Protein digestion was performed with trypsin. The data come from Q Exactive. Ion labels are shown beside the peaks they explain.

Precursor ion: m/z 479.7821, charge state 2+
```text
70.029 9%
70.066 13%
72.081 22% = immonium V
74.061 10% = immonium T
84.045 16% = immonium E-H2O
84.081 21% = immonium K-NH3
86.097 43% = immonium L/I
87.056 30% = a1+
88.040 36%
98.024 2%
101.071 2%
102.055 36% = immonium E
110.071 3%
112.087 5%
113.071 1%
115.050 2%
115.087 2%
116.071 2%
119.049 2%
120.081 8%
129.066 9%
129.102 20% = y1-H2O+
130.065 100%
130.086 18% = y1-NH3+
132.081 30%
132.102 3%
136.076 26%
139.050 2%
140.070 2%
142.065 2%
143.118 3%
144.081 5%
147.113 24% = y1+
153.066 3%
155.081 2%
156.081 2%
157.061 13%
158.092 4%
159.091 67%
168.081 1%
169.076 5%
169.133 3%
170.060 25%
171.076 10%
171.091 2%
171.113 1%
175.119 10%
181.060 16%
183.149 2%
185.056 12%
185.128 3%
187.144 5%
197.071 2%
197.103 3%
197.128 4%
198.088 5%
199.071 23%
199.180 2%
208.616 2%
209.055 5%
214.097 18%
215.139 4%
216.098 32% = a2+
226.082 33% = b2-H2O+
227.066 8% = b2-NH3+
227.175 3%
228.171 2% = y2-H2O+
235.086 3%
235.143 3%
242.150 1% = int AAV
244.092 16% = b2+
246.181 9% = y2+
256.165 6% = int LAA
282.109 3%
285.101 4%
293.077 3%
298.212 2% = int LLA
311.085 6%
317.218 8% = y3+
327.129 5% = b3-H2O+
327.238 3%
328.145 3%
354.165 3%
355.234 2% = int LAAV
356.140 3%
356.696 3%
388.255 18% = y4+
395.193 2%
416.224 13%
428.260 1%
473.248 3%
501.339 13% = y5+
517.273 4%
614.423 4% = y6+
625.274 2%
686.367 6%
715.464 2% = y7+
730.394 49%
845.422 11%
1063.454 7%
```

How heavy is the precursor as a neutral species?
(m/z − 1.00728) × 2 = 957.550 Da.

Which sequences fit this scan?
  NETLLAAVK: high